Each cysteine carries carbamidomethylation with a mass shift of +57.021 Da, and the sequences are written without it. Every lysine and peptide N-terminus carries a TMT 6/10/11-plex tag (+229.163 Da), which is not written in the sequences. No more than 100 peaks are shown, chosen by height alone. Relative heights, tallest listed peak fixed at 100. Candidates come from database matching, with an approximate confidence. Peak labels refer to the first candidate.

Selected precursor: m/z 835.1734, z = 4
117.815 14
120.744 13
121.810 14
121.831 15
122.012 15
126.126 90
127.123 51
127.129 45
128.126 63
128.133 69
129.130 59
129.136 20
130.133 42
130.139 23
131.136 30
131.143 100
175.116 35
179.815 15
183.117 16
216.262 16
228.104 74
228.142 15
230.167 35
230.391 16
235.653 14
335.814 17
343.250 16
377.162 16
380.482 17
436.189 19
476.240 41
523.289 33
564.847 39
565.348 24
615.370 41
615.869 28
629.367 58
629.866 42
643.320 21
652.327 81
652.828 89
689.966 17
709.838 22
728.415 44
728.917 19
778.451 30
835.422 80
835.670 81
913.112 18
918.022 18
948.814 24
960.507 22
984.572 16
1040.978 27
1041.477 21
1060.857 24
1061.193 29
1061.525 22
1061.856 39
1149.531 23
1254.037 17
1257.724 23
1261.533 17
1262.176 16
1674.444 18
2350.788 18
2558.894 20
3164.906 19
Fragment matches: 175.116: y1 +R, 476.240: y4 +ETA, 523.289: y7^2 +PKD, 652.327: y9^2 +EE, 709.838: y10^2 +D, 1040.978: y16^2, 343.250: b1 +L, 564.847: b6^2, 1257.724: b7 +E, 629.367: b7^2, 728.415: b9^2 +PT, 960.507: b13^2, 228.142: y2-H2O, 643.320: y9-H2O^2, 1254.037: y20-H2O^2, 230.167: cleaved tag, 126.126: tag reporter, 127.123: tag reporter, 127.129: tag reporter, 128.126: tag reporter, 128.133: tag reporter, 129.130: tag reporter, 129.136: tag reporter, 130.133: tag reporter, 130.139: tag reporter, 131.136: tag reporter, 131.143: tag reporter, 565.348: b6^2 M+1, 629.866: b7^2 M+1, 652.828: y9^2 M+1, 728.917: b9^2 M+1, 1041.477: y16^2 M+1
Best match: LLKEGEEPTVYSDDEEPKDETAR
Confidence: high
Modified residues: only the fixed ones; Calculated monoisotopic mass: 3336.7181 Da; Error: -16.1 ppm; Explained intensity: 60%; Backbone bonds with an ion: 9 of 22; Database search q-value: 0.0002; Species: Mus musculus; Order taken from the database: L2-E6, P8-T9, V10-D13, P17-D19, E20-A22

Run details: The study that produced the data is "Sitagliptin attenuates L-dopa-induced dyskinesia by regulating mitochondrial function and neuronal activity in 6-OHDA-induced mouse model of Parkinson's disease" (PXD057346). The analysed material came from Mus musculus. Experimental condition: run type: fraction series; material: striatum; mixed conditions: vehicle + L-dopa and sitagliptin + L-dopa; fraction: fraction 05. Protease used: trypsin. Measured on Orbitrap Exploris 240 (HCD).